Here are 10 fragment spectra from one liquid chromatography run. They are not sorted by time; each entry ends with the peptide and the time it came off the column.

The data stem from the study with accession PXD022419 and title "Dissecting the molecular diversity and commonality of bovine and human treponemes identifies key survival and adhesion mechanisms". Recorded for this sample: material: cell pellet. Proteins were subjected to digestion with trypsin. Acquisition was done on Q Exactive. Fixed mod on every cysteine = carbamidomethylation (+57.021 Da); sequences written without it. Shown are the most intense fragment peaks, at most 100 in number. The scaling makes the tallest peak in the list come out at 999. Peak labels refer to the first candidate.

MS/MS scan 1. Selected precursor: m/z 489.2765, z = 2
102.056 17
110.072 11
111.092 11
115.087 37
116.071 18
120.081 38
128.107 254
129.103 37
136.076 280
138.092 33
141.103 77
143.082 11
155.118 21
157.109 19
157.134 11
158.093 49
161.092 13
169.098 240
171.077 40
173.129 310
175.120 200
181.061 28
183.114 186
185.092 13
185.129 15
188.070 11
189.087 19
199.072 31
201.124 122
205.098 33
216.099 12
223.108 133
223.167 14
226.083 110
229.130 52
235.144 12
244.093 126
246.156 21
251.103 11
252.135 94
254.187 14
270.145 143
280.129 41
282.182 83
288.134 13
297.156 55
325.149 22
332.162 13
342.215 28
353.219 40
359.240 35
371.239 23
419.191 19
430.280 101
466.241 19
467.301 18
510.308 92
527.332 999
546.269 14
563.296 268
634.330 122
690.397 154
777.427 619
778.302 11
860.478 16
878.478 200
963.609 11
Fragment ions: 175.120 -> y1+ | 246.156 -> y2+ | 359.240 -> y3+ | 430.280 -> y4+ | 527.332 -> y5+ | 690.397 -> y6+ | 777.427 -> y7+ | 878.478 -> y8+ | 201.124 -> b2+ | 157.109 -> y1-H2O+ | 158.093 -> y1-NH3+ | 229.130 -> y2-NH3+ | 342.215 -> y3-NH3+ | 510.308 -> y5-NH3+ | 183.114 -> b2-H2O+ | 270.145 -> b3-H2O+ | 173.129 -> a2+ | 141.103 -> internal PA-CO | 157.134 -> internal AI-CO | 161.092 -> internal TS-CO | 169.098 -> internal PA | 171.077 -> internal TS-H2O | 185.129 -> internal AI | 189.087 -> internal TS | 223.108 -> internal SY-CO | 251.103 -> internal SY | 282.182 -> internal PAI | 332.162 -> internal YPA | 353.219 -> internal PAIA | 419.191 -> internal SYPA | 136.076 -> imm. Y
Likeliest peptide: VTSYPAIAR
Estimated confidence: 99%
RT: 32.4 min

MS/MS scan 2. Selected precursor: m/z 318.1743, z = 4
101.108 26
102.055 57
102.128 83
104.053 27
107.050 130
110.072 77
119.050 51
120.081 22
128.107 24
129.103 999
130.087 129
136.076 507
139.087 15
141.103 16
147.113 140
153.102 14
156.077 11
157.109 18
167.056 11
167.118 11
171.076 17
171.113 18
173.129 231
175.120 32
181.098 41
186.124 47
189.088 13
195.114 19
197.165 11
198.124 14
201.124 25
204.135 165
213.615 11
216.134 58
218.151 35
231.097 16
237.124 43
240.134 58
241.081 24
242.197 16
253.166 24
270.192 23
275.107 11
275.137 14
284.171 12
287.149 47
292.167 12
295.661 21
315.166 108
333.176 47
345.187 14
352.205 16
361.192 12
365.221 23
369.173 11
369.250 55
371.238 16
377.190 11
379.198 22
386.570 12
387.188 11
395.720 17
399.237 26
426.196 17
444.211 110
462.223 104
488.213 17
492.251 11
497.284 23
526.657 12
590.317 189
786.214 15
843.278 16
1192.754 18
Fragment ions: 147.113 -> y1+ | 204.135 -> y2+ | 333.176 -> y3+ | 462.223 -> y4+ | 590.317 -> y5+ | 295.661 -> y5++ | 352.205 -> y6++ | 395.720 -> y7++ | 216.134 -> b2+ | 379.198 -> b3+ | 129.103 -> y1-H2O+ | 130.087 -> y1-NH3+ | 186.124 -> y2-H2O+ | 315.166 -> y3-H2O+ | 444.211 -> y4-H2O+ | 287.149 -> y5-NH3++ | 198.124 -> b2-H2O+ | 361.192 -> b3-H2O+ | 181.098 -> b3-H2O++ | 275.137 -> b5-H2O++ | 171.076 -> internal TS-H2O | 173.129 -> internal SI-CO | 189.088 -> internal TS | 201.124 -> internal SI | 292.167 -> internal KY | 387.188 -> internal KEE | 101.108 -> imm. K | 102.055 -> imm. E | 136.076 -> imm. Y
Likeliest peptide: SKYTSIKEEGK
Estimated confidence: 99%
RT: 16.2 min

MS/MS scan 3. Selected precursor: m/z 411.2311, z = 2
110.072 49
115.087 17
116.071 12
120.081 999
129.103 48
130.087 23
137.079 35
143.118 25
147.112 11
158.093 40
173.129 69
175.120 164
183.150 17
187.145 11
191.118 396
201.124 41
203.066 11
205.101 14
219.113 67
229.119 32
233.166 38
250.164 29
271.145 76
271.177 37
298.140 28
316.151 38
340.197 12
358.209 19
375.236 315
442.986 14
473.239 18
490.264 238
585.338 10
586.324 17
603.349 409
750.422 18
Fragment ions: 175.120 -> y1+ | 375.236 -> y3+ | 490.264 -> y4+ | 603.349 -> y5+ | 750.422 -> y6+ | 219.113 -> b2+ | 158.093 -> y1-NH3+ | 271.177 -> y2-NH3+ | 358.209 -> y3-NH3+ | 473.239 -> y4-NH3+ | 585.338 -> y5-H2O+ | 586.324 -> y5-NH3+ | 191.118 -> a2+ | 173.129 -> internal SI-CO | 201.124 -> internal SI | 203.066 -> internal DS | 229.119 -> internal LD | 298.140 -> internal LDS-H2O | 316.151 -> internal LDS | 120.081 -> imm. F
Likeliest peptide: AFLDSIR
Estimated confidence: 99%
RT: 46.2 min

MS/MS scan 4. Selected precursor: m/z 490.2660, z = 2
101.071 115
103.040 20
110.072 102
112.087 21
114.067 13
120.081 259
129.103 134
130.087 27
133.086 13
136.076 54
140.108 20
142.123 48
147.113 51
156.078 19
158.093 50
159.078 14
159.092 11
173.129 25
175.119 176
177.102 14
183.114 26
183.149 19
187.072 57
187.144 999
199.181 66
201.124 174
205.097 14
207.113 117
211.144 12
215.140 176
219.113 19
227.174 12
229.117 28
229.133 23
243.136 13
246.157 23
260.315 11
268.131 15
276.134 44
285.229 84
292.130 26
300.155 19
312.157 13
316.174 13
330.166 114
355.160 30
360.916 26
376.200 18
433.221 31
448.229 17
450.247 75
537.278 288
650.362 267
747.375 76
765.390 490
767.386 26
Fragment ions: 175.119 -> y1+ | 246.157 -> y2+ | 450.247 -> y4+ | 537.278 -> y5+ | 650.362 -> y6+ | 765.390 -> y7+ | 215.140 -> b2+ | 330.166 -> b3+ | 158.093 -> y1-NH3+ | 229.133 -> y2-NH3+ | 376.200 -> y3-NH3+ | 433.221 -> y4-NH3+ | 747.375 -> y7-H2O+ | 312.157 -> b3-H2O+ | 187.144 -> a2+ | 173.129 -> internal LS-CO | 177.102 -> internal GF-CO | 183.114 -> internal LS-H2O | 201.124 -> internal LS | 205.097 -> internal GF | 219.113 -> internal FA | 229.117 -> internal LD | 276.134 -> internal GFA | 292.130 -> internal SGF | 112.087 -> imm. R-NH3 | 120.081 -> imm. F
Likeliest peptide: TLDLSGFAR
Estimated confidence: 99%
RT: 51.5 min

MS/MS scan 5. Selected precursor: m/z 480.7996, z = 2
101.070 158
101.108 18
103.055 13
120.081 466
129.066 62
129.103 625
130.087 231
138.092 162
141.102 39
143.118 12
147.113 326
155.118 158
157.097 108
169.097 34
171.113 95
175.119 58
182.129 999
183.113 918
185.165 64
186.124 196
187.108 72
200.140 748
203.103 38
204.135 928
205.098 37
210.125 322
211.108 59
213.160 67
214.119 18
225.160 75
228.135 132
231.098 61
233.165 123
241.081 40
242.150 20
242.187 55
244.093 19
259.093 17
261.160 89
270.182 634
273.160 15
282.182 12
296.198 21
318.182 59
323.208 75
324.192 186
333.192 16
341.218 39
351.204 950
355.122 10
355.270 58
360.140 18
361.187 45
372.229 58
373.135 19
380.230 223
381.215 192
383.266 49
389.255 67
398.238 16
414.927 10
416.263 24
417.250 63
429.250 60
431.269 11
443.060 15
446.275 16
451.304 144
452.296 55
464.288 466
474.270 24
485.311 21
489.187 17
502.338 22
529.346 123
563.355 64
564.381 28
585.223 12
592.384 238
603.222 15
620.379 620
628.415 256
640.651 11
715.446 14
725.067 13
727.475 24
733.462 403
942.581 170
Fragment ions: 147.113 -> y1+ | 204.135 -> y2+ | 351.204 -> y3+ | 464.288 -> y4+ | 563.355 -> y5+ | 282.182 -> y5++ | 620.379 -> y6+ | 733.462 -> y7+ | 228.135 -> b2+ | 341.218 -> b3+ | 398.238 -> b4+ | 129.103 -> y1-H2O+ | 130.087 -> y1-NH3+ | 186.124 -> y2-H2O+ | 187.108 -> y2-NH3+ | 333.192 -> y3-H2O+ | 446.275 -> y4-H2O+ | 210.125 -> b2-H2O+ | 211.108 -> b2-NH3+ | 323.208 -> b3-H2O+ | 324.192 -> b3-NH3+ | 380.230 -> b4-H2O+ | 381.215 -> b4-NH3+ | 592.384 -> b6-H2O+ | 101.070 -> a1+ | 200.140 -> a2+ | 143.118 -> internal LG-CO | 157.097 -> internal GV | 171.113 -> internal LG | 185.165 -> internal VL-CO | 205.098 -> internal FG | 213.160 -> internal VL | 233.165 -> internal LF-CO | 261.160 -> internal LF | 270.182 -> internal VLG | 318.182 -> internal LFG | 383.266 -> internal LGVL | 417.250 -> internal GVLF | 101.108 -> imm. K | 120.081 -> imm. F
Likeliest peptide: QVLGVLFGK
Estimated confidence: 99%
Apparently also in the isolation window: TEEENLVVLQLR, charge 3, m/z 481.60; its peaks: 175.119 -> y1+ | 231.098 -> b2+ | 360.140 -> b3+ | 416.263 -> y3+ | 489.187 -> b4+ | 529.346 -> y4+ | 603.222 -> b5+ | 628.415 -> y5+
RT: 56.8 min

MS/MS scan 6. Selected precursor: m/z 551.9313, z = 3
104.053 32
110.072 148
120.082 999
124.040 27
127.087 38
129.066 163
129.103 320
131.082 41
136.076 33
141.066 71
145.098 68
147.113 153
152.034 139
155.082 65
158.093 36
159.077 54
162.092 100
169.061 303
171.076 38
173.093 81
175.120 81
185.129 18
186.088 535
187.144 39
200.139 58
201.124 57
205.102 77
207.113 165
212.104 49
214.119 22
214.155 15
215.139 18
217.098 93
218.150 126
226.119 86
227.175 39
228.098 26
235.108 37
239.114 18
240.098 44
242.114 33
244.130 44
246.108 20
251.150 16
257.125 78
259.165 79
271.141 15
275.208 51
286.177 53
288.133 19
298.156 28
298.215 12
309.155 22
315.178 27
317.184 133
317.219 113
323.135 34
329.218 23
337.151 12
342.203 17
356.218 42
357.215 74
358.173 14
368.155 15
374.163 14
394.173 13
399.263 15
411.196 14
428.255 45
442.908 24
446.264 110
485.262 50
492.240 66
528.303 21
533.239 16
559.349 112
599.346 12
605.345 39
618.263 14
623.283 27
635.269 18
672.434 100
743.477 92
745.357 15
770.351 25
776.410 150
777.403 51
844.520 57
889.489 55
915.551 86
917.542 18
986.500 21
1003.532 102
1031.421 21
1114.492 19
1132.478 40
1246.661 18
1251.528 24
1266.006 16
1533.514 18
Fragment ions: 175.120 -> y1+ | 492.240 -> y4+ | 623.283 -> y5+ | 770.351 -> y6+ | 1031.421 -> y8+ | 1132.478 -> y9+ | 635.269 -> y10++ | 201.124 -> b2+ | 158.093 -> y1-NH3+ | 374.163 -> y3-NH3+ | 1251.528 -> y10-H2O+ | 605.345 -> b6-H2O+ | 104.053 -> imm. M | 110.072 -> imm. H | 120.082 -> imm. F
Likeliest peptide: LSALHTCTFMTSER
Estimated confidence: 99%
Apparently also in the isolation window: GQATALIEVAK, charge 2, m/z 550.82; its peaks: 147.113 -> y1+ | 186.088 -> b2+ | 218.150 -> y2+ | 257.125 -> b3+ | 317.219 -> y3+ | 358.173 -> b4+ | 446.264 -> y4+ | 559.349 -> y5+ | 672.434 -> y6+ | 844.520 -> y8+ | 915.551 -> y9+
RT: 39.9 min

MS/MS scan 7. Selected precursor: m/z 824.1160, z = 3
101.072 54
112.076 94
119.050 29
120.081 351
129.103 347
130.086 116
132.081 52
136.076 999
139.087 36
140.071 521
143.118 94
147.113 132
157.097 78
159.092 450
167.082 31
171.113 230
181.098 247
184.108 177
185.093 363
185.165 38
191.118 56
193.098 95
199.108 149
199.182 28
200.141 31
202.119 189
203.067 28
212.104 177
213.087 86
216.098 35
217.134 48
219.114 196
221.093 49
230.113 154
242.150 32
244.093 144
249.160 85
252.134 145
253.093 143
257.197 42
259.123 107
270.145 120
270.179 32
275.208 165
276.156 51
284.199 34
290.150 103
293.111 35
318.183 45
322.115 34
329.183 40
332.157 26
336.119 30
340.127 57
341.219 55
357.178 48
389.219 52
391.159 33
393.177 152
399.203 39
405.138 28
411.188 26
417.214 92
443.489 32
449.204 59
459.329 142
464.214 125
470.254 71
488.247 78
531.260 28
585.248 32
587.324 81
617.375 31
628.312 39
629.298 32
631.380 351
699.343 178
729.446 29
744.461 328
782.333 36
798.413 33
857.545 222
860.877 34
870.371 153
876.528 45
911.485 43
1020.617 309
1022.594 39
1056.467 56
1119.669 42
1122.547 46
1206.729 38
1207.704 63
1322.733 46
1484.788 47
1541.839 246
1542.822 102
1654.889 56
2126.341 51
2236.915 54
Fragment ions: 147.113 -> y1+ | 275.208 -> y2+ | 459.329 -> y4+ | 631.380 -> y6+ | 744.461 -> y7+ | 857.545 -> y8+ | 1020.617 -> y9+ | 1119.669 -> y10+ | 1206.729 -> y11+ | 1484.788 -> y13+ | 1541.839 -> y14+ | 1654.889 -> y15+ | 230.113 -> b2+ | 129.103 -> y1-H2O+ | 130.086 -> y1-NH3+ | 257.197 -> y2-H2O+ | 212.104 -> b2-H2O+ | 213.087 -> b2-NH3+ | 411.188 -> b4-NH3+ | 628.312 -> b6-H2O+ | 629.298 -> b6-NH3+ | 699.343 -> b7-H2O+ | 798.413 -> b8-H2O+ | 911.485 -> b9-H2O+ | 101.072 -> a1+ | 202.119 -> a2+ | 143.118 -> internal AV-CO | 171.113 -> internal AV | 181.098 -> internal TP-H2O | 191.118 -> internal AF-CO | 193.098 -> internal GY-CO | 199.108 -> internal TP | 203.067 -> internal DS | 219.114 -> internal AF | 221.093 -> internal GY | 244.093 -> internal GDA | 252.134 -> internal PTA-H2O | 270.145 -> internal PTA | 270.179 -> internal VLG | 284.199 -> internal AVL | 290.150 -> internal AFA | 318.183 -> internal FAV | 336.119 -> internal GYD | 341.219 -> internal AVLG | 357.178 -> internal LGDA | 389.219 -> internal AFAV | 417.214 -> internal PTAF | 449.204 -> internal LGYD | 488.247 -> internal PTAFA | 120.081 -> imm. F | 136.076 -> imm. Y
Likeliest peptide: QTPTAFAVLGYDSVYLLGDAIKK
Estimated confidence: 99%
RT: 79.1 min

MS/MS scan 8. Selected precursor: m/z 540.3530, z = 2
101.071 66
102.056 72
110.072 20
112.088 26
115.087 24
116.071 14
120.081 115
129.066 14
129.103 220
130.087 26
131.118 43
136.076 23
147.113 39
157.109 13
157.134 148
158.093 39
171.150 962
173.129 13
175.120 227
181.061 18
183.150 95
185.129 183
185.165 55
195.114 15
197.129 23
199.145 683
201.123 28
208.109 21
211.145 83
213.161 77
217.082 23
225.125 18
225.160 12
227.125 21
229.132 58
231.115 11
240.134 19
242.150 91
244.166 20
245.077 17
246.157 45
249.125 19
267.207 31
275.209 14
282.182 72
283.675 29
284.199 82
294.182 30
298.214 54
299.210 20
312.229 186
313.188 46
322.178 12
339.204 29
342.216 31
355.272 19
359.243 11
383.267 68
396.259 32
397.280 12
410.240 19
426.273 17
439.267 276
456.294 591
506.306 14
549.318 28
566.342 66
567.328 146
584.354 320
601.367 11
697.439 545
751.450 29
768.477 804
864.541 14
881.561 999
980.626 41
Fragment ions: 175.120 -> y1+ | 246.157 -> y2+ | 359.243 -> y3+ | 456.294 -> y4+ | 584.354 -> y5+ | 697.439 -> y6+ | 768.477 -> y7+ | 881.561 -> y8+ | 980.626 -> y9+ | 199.145 -> b2+ | 312.229 -> b3+ | 383.267 -> b4+ | 157.109 -> y1-H2O+ | 158.093 -> y1-NH3+ | 229.132 -> y2-NH3+ | 342.216 -> y3-NH3+ | 439.267 -> y4-NH3+ | 567.328 -> y5-NH3+ | 751.450 -> y7-NH3+ | 864.541 -> y8-NH3+ | 171.150 -> a2+ | 355.272 -> a4+ | 157.134 -> internal LA-CO | 183.150 -> internal PL-CO | 185.129 -> internal LA | 185.165 -> internal VL-CO | 211.145 -> internal PL | 213.161 -> internal VL | 242.150 -> internal IQ | 282.182 -> internal PLA | 284.199 -> internal VLA | 298.214 -> internal LAI | 313.188 -> internal AIQ | 339.204 -> internal IQP | 397.280 -> internal VLAI | 410.240 -> internal AIQP | 426.273 -> internal LAIQ | 101.071 -> imm. Q | 112.088 -> imm. R-NH3
Likeliest peptide: VVLAIQPLAR
Estimated confidence: 99%
RT: 51.1 min

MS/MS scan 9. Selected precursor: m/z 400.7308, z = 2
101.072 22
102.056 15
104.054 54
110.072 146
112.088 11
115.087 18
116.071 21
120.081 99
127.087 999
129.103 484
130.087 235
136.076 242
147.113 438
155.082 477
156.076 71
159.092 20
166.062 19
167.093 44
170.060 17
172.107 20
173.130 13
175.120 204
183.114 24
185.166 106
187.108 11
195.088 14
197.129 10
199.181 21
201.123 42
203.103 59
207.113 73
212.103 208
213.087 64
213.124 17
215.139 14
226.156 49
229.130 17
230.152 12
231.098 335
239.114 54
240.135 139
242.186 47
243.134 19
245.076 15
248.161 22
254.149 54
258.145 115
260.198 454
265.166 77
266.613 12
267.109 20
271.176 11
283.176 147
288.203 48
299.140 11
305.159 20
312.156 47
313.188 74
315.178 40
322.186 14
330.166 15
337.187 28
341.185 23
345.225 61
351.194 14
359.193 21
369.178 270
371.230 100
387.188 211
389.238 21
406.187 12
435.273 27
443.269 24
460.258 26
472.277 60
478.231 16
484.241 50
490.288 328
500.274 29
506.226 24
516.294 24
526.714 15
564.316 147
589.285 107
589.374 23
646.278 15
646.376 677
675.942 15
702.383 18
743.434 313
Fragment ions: 147.113 -> y1+ | 260.198 -> y2+ | 389.238 -> y3+ | 490.288 -> y4+ | 646.376 -> y6+ | 743.434 -> y7+ | 155.082 -> b2+ | 212.103 -> b3+ | 129.103 -> y1-H2O+ | 130.087 -> y1-NH3+ | 242.186 -> y2-H2O+ | 371.230 -> y3-H2O+ | 472.277 -> y4-H2O+ | 315.178 -> y6-NH3++ | 127.087 -> a2+ | 173.130 -> internal VT-CO | 183.114 -> internal VT-H2O | 201.123 -> internal VT | 203.103 -> internal TE-CO | 213.087 -> internal TE-H2O | 215.139 -> internal EI-CO | 231.098 -> internal TE | 240.135 -> internal GVT-H2O | 243.134 -> internal EI | 254.149 -> internal PGV | 258.145 -> internal GVT | 312.156 -> internal VTE-H2O | 330.166 -> internal VTE | 387.188 -> internal GVTE | 484.241 -> internal PGVTE | 102.056 -> imm. E
Likeliest peptide: GPGVTEIK
Estimated confidence: 99%
RT: 24.0 min

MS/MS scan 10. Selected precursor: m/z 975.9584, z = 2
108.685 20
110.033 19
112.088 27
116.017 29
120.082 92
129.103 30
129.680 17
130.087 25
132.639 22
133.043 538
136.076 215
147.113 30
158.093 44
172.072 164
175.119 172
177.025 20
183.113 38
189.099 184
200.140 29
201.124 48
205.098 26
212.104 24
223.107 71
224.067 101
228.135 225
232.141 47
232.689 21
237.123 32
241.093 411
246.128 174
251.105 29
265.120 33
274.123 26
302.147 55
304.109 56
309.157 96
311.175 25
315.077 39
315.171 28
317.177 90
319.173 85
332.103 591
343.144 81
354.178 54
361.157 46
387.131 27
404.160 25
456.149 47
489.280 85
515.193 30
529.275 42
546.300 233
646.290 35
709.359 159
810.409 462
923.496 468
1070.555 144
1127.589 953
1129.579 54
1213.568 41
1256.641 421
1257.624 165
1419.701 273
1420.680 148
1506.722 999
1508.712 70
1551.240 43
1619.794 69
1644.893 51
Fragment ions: 175.119 -> y1+ | 232.141 -> y2+ | 319.173 -> y3+ | 489.280 -> y5+ | 546.300 -> y6+ | 709.359 -> y7+ | 810.409 -> y8+ | 923.496 -> y9+ | 1070.555 -> y10+ | 1127.589 -> y11+ | 1256.641 -> y12+ | 1419.701 -> y13+ | 1506.722 -> y14+ | 1619.794 -> y15+ | 172.072 -> b2+ | 332.103 -> b3+ | 158.093 -> y1-NH3+ | 302.147 -> y3-NH3+ | 529.275 -> y6-NH3+ | 315.077 -> b3-NH3+ | 515.193 -> b5-NH3+ | 304.109 -> a3+ | 183.113 -> internal IS-H2O | 201.124 -> internal IS | 205.098 -> internal GF | 223.107 -> internal SY-CO | 228.135 -> internal GGL | 237.123 -> internal TY-CO | 246.128 -> internal CI-CO | 251.105 -> internal SY | 265.120 -> internal TY | 274.123 -> internal CI | 343.144 -> internal CIS-H2O | 361.157 -> internal CIS | 112.088 -> imm. R-NH3 | 120.082 -> imm. F | 133.043 -> imm. C(cam) | 136.076 -> imm. Y
Likeliest peptide: GNCISYEGFITYGGLSGR
Estimated confidence: 99%
RT: 62.6 min